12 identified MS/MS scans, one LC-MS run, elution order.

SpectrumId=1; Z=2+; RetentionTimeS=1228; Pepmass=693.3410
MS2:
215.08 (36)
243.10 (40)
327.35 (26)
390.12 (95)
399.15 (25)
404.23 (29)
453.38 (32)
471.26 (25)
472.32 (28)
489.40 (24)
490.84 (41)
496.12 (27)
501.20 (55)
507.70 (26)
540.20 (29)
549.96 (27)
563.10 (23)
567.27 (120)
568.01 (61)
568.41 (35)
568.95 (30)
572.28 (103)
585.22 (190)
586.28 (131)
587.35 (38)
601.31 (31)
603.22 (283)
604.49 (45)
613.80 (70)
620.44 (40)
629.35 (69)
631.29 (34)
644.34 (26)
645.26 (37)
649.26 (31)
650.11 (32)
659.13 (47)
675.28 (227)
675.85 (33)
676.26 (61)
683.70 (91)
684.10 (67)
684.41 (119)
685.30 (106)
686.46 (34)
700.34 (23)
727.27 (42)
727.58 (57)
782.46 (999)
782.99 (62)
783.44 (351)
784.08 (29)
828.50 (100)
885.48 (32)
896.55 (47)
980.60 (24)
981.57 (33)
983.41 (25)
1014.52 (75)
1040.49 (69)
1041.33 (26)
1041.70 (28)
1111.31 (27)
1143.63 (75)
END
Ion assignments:
404.23 y3
501.20 y4
828.50 y7
1014.52 y9
1143.63 y10
572.28 y10++
243.10 b2
885.48 b8
540.20 b5-H2O
215.08 a2
684.41 parent-H2O++
Likeliest peptide: LEEGETPEPEKK
Match probability: 90%
Alternatives: SASVGSNPPPTSQR selected as M+1 (5%)
Calculated monoisotopic mass: 1384.6722 Da
Protein match: 40S ribosomal protein S8 (AB1Y20_020373, A0AB34JWR5)
Protein positions: 128-139
Organism: Prymnesium parvum

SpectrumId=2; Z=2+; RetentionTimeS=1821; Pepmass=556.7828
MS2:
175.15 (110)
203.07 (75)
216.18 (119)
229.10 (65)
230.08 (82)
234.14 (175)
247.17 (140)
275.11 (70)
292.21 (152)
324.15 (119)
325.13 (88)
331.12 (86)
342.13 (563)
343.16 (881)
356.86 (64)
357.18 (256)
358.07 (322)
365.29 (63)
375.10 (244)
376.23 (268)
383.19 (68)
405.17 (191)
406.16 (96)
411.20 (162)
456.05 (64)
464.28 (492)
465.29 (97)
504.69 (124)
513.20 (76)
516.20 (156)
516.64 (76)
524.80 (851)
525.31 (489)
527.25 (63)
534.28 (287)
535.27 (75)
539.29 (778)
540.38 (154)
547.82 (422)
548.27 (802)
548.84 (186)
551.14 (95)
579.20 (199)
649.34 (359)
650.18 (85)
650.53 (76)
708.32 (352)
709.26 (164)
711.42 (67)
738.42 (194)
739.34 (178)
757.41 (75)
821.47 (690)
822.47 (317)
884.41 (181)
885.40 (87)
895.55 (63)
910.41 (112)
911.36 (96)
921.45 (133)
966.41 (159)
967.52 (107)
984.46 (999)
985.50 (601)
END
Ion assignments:
365.29 y3
464.28 y4
579.20 y5
708.32 y6
821.47 y7
411.20 y7++
984.46 y8
292.21 b2
405.17 b3
534.28 b4
649.34 b5
895.55 b7
966.41 b8
275.11 b2-NH3
516.20 b4-H2O
548.27 parent-H2O++
465.29 y4 isotope
535.27 b4 isotope
650.18 b5 isotope
709.26 y6 isotope
822.47 y7 isotope
967.52 b8 isotope
985.50 y8 isotope
Likeliest peptide: KYLEDVM(+15.99)AK
Match probability: 99%
Calculated monoisotopic mass: 1111.5583 Da
Protein match: 60S ribosomal protein L17 (AB1Y20_017522, A0AB34JNP1)
Protein positions: 46-54
Organism: Prymnesium parvum

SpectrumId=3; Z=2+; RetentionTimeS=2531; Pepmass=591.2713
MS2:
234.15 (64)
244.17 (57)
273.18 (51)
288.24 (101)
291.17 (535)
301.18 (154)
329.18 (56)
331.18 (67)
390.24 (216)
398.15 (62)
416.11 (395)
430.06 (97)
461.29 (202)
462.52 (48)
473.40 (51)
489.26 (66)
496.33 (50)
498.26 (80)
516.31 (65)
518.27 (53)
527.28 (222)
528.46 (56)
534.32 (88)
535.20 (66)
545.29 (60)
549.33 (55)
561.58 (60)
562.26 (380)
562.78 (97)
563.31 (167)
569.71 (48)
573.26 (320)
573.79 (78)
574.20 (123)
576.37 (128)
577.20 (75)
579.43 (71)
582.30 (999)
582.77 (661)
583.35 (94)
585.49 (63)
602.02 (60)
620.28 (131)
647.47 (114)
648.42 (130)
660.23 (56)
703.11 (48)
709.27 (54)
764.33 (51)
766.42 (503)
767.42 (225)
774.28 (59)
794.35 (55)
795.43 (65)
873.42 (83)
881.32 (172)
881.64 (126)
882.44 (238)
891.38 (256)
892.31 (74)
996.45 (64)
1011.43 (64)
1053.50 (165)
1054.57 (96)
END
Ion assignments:
234.15 y2
291.17 y3
390.24 y4
461.29 y5
562.26 y6
766.42 y8
881.32 y9
996.45 y10
1053.50 y11
527.28 y11++
562.78 y12++
301.18 b4
416.11 b5
620.28 b7
891.38 b10
545.29 y6-NH3
398.15 b5-H2O
774.28 b9-H2O
873.42 b10-H2O
764.33 a9
582.30 parent-H2O++
767.42 y8 isotope
892.31 b10 isotope
1054.57 y11 isotope
Likeliest peptide: GAGDDGFTAVGSK
Match probability: 99%
Calculated monoisotopic mass: 1180.5360 Da
Protein match: Eukaryotic translation initiation factor 4 gamma 2 (AB1Y20_001368, A0AB34K842)
Protein positions: 910-922
Organism: Prymnesium parvum

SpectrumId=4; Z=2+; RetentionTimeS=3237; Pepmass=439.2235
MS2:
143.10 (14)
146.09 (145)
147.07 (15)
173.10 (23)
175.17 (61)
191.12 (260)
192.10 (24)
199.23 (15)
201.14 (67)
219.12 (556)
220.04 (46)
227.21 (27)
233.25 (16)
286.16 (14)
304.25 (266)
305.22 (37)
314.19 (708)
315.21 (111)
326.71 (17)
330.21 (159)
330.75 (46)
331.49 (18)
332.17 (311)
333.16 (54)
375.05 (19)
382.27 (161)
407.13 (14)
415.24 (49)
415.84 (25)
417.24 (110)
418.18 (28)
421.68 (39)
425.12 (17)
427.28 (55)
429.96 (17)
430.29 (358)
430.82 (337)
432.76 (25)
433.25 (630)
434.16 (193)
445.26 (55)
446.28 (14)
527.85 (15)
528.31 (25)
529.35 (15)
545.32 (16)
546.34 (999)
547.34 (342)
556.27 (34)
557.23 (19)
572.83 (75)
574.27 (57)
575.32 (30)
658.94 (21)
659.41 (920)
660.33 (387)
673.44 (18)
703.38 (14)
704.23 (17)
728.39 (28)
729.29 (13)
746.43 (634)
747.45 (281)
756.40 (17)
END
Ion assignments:
175.17 y1
433.25 y3
546.34 y4
659.41 y5
330.21 y5++
746.43 y6
219.12 b2
332.17 b3
445.26 b4
574.27 b5
415.24 y3-H2O
528.31 y4-H2O
728.39 y6-H2O
201.14 b2-H2O
314.19 b3-H2O
427.28 b4-H2O
556.27 b5-H2O
191.12 a2
417.24 a4
304.25 a3 or y2
430.29 parent-H2O++
434.16 y3 isotope
446.28 b4 isotope
547.34 y4 isotope
660.33 y5 isotope
729.29 y6-H2O isotope
747.45 y6 isotope
Likeliest peptide: MSILEER
Match probability: 99%
Calculated monoisotopic mass: 876.4375 Da
Protein match: 40S ribosomal protein S4 (AB1Y20_009861, A0AB34K5G3)
Protein positions: 246-252
Organism: Prymnesium parvum

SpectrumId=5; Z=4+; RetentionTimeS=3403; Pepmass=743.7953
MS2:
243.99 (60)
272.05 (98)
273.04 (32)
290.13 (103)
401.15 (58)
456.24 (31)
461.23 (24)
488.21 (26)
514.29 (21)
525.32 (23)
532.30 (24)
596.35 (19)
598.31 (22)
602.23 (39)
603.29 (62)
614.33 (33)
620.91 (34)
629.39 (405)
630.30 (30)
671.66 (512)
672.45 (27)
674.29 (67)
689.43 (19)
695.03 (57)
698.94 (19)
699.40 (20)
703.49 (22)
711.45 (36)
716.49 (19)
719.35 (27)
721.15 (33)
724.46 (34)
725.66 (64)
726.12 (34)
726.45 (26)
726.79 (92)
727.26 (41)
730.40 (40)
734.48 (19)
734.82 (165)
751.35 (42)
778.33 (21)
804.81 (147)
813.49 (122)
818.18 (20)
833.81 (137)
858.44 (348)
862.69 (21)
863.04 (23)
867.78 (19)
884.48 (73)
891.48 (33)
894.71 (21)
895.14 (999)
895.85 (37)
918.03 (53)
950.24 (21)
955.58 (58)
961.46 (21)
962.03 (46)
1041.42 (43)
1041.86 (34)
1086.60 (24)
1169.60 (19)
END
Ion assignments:
461.23 y4
918.03 y15++
961.46 y16++
1041.42 y17++
833.81 y21+++
895.14 y23+++
290.13 b2
721.15 b6
778.33 b7
891.48 b8
813.49 b14++
858.44 y14-H2O++
272.05 b2-H2O
456.24 b4-H2O
726.79 y18-NH3+++ or y18-H2O+++
804.81 b14-H2O++ or y20+++
Likeliest peptide: EC(+57.02)PSSC(+57.02)GLC(+57.02)STVC(+57.02)QDHEESC(+57.02)KGWAK
Match probability: 99%
Calculated monoisotopic mass: 2971.1663 Da
Protein match: ShKT domain-containing protein (AB1Y20_021175, A0AB34JKS4)
Protein positions: 204-228
Organism: Prymnesium parvum

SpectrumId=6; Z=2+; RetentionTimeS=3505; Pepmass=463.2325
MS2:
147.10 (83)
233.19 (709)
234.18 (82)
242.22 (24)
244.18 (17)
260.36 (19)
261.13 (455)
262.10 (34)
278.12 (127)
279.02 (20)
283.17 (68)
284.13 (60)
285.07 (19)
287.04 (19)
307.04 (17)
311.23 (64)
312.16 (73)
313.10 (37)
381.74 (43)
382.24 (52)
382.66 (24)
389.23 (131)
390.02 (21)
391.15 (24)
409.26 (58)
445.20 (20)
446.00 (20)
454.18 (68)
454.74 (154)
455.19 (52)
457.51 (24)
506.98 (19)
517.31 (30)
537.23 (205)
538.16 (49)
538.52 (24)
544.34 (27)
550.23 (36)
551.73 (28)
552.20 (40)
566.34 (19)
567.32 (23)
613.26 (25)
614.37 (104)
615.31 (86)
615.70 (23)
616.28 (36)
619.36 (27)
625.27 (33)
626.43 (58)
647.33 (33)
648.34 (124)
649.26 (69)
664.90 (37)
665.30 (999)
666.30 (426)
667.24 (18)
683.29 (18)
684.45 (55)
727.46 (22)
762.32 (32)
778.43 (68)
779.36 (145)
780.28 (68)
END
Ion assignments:
147.10 y1
278.12 y2
409.26 y3
537.23 y4
665.30 y5
778.43 y6
261.13 b2
389.23 b3
517.31 b4
648.34 b5
779.36 b6
391.15 y3-H2O
647.33 y5-H2O
762.32 b6-NH3
233.19 a2
538.16 y4 isotope
649.26 b5 isotope
666.30 y5 isotope
780.28 b6 isotope
Likeliest peptide: FLQQMMK
Match probability: 99%
Calculated monoisotopic mass: 924.4561 Da
Protein match: 40S ribosomal protein S15a (AB1Y20_003160, A0AB34JB22)
Protein positions: 37-43
Organism: Prymnesium parvum

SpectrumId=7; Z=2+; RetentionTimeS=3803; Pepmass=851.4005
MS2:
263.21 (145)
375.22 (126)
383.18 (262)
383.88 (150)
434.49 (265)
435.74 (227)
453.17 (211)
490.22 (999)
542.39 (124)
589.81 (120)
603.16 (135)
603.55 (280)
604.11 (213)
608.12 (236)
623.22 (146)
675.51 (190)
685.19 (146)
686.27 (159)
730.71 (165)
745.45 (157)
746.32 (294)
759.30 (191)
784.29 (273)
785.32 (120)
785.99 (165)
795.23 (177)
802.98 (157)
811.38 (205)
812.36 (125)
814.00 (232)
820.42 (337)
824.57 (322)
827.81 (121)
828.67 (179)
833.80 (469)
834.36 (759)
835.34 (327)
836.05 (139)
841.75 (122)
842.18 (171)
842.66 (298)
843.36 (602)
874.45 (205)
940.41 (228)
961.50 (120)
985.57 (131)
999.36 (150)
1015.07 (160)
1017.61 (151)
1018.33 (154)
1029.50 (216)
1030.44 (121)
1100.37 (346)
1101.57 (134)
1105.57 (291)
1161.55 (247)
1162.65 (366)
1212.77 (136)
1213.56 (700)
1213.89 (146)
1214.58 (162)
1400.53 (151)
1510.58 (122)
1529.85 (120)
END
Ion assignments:
375.22 y3
490.22 y4
603.55 y5
745.45 y7
1017.61 y10
1161.55 y12
383.18 b4
685.19 b8
1212.77 b14
453.17 b5-NH3
811.38 b10-H2O
940.41 b11-NH3
1510.58 b17-NH3
842.66 parent-H2O++
843.36 parent-NH3++
Likeliest peptide: (-17.03)-QAVTSAGSGSQAALDAER
Match probability: 90%
Calculated monoisotopic mass: 1700.7966 Da
Protein match: Thioredoxin domain-containing protein (AB1Y20_015112, A0AB34JXH3)
Protein positions: 549-566
Organism: Prymnesium parvum

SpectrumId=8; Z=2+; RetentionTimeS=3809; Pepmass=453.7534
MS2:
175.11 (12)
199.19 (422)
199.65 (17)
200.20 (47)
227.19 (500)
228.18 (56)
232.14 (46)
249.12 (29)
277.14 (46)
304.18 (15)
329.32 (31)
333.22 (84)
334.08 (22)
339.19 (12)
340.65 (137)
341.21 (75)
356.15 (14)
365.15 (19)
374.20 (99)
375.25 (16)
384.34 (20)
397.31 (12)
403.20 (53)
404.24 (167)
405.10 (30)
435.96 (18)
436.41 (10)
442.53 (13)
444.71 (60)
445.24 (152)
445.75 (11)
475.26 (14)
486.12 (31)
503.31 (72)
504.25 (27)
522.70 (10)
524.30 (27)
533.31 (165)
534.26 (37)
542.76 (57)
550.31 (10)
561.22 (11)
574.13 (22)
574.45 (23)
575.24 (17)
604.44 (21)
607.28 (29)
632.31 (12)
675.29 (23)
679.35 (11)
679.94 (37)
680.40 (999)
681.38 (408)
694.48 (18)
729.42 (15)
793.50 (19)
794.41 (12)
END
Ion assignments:
232.14 y2
333.22 y3
404.24 y4
533.31 y5
680.40 y6
340.65 y6++
227.19 b2
374.20 b3
503.31 b4
574.45 b5
675.29 b6
199.19 a2
375.25 b3 isotope
405.10 y4 isotope
504.25 b4 isotope
534.26 y5 isotope
681.38 y6 isotope
Likeliest peptide: LLFEATGR
Match probability: 99%
Calculated monoisotopic mass: 905.4971 Da
Protein match: MHD domain-containing protein (AB1Y20_005811, A0AB34J213)
Protein positions: 215-222
Organism: Prymnesium parvum

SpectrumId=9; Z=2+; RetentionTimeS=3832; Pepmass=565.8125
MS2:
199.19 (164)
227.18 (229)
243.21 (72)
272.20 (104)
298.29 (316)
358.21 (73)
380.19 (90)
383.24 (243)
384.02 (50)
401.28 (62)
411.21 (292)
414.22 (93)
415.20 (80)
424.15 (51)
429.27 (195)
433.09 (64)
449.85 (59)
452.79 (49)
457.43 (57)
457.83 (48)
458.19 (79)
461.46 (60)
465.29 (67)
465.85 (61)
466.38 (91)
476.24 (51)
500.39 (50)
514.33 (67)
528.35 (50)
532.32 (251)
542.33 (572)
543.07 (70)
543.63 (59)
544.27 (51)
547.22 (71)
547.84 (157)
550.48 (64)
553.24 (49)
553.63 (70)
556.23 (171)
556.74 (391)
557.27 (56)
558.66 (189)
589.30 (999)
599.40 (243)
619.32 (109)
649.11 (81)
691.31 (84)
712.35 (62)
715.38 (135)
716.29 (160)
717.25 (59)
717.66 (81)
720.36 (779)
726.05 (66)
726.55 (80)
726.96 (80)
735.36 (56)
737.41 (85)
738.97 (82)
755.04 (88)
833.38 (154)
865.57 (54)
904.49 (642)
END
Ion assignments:
532.32 y6
589.30 y7
720.36 y8
833.38 y9
904.49 y10
452.79 y10++
227.18 b2
298.29 b3
411.21 b4
542.33 b5
599.40 b6
199.19 a2
383.24 a4
556.74 parent-H2O++
Likeliest peptide: ILAIMGPSGSGK
Match probability: 90%
Calculated monoisotopic mass: 1129.6165 Da
Protein match: ABC transporter domain-containing protein (AB1Y20_013697, A0AB34IFU4)
Protein positions: 66-77
Organism: Prymnesium parvum

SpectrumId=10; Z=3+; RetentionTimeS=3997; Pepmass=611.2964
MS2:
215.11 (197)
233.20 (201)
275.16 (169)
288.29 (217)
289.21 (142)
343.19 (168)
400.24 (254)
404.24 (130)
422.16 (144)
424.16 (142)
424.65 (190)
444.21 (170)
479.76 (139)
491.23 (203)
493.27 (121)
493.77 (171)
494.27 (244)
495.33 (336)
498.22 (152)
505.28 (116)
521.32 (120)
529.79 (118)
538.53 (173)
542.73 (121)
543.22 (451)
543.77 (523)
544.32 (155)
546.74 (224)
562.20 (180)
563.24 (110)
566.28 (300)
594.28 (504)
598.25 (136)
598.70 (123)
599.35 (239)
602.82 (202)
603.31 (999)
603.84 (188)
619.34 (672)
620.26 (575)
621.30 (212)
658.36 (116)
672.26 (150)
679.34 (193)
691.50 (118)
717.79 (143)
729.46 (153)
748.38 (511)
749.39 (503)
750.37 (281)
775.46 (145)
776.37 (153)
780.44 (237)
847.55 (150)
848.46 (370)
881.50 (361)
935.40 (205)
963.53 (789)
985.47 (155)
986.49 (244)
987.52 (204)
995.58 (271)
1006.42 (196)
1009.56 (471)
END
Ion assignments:
275.16 y3
404.24 y4
491.23 y5
562.20 y6
619.34 y7
748.38 y8
847.55 y9
424.16 y9++
400.24 b5
775.46 b8
985.47 b10
493.27 b10++
543.22 b11++
598.25 b7-NH3 or b12-H2O++
Likeliest peptide: GTGLANTC(+57.02)PIVEGASEGAK
Match probability: 90%
Calculated monoisotopic mass: 1830.8782 Da
Protein match: Uncharacterized protein (AB1Y20_017967, A0AB34JM48)
Protein positions: 74-92
Organism: Prymnesium parvum

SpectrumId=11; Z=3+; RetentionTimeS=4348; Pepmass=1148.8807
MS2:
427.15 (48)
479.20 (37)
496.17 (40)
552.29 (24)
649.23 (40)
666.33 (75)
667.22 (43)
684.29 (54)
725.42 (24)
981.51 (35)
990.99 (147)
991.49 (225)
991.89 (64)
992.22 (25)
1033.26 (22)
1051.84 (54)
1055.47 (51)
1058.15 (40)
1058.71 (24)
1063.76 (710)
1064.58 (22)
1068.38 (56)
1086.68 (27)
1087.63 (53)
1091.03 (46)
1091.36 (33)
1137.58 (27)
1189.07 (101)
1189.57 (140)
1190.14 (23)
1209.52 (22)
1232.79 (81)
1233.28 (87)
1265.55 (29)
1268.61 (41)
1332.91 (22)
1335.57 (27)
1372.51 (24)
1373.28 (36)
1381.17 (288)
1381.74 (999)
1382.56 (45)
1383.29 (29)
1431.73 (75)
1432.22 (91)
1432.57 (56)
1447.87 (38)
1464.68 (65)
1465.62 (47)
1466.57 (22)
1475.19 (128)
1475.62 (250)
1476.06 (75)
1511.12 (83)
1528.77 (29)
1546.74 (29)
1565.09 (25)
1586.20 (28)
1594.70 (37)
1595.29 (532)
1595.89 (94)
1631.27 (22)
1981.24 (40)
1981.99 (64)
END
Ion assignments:
990.99 y19++
1055.47 y20++
1091.03 y21++
1189.57 y23++
1232.79 y24++
1332.91 y26++
1381.17 y27++
1431.73 y28++
1475.62 y29++
1511.12 y30++
1594.70 y32++
1063.76 y32+++
496.17 b6
684.29 b8
981.51 b11
1068.38 b12
1335.57 b15
1464.68 b16
479.20 b6-NH3
666.33 b8-H2O
1465.62 b16 isotope
Likeliest peptide: NAAPAASTPEASPVAEPPVETTNAESHVEAEAATK
Match probability: 90%
Calculated monoisotopic mass: 3443.6329 Da
Protein match: peptidylprolyl isomerase (AB1Y20_015325, A0AB34K159)
Protein positions: 532-566
Organism: Prymnesium parvum

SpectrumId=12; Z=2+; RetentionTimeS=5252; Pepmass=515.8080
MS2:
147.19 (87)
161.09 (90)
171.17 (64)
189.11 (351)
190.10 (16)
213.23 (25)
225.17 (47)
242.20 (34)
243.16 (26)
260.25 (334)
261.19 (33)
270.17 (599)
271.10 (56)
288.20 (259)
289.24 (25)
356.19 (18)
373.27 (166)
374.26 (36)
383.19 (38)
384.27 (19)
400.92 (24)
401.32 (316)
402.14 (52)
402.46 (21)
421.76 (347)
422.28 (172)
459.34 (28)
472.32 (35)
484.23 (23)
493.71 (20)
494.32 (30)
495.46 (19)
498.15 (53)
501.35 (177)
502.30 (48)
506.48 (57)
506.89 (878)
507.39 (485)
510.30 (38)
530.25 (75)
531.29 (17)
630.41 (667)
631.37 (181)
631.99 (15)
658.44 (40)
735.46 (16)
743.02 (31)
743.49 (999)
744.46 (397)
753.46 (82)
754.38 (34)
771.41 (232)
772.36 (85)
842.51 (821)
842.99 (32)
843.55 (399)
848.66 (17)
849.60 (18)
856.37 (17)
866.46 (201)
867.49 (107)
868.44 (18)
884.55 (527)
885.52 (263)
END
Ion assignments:
147.19 y1
260.25 y2
373.27 y3
501.35 y4
630.41 y5
743.49 y6
842.51 y7
421.76 y7++
472.32 y8++
189.11 b2
288.20 b3
401.32 b4
530.25 b5
658.44 b6
771.41 b7
884.55 b8
242.20 y2-H2O
171.17 b2-H2O
270.17 b3-H2O
383.19 b4-H2O
753.46 b7-H2O
866.46 b8-H2O
161.09 a2
506.89 parent-H2O++
374.26 y3 isotope
402.14 b4 isotope
531.29 b5 isotope
631.37 y5 isotope
744.46 y6 isotope
772.36 b7 isotope
885.52 b8 isotope
Likeliest peptide: STVLEQLIK
Match probability: 99%
Calculated monoisotopic mass: 1029.6070 Da
Protein match: U-box domain-containing protein (AB1Y20_011561, A0AB34IGV7)
Protein positions: 208-216
Organism: Prymnesium parvum

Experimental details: This one is from Prymnesium parvum. The sample: strain: 12B1; material: lyophilized cell pellet; extract: tryptic peptides (urea/SDS lysate). Enzyme: trypsin. These are CID spectra acquired on Orbitrap Fusion. MS2 resolution: low (0.5 m/z tolerance).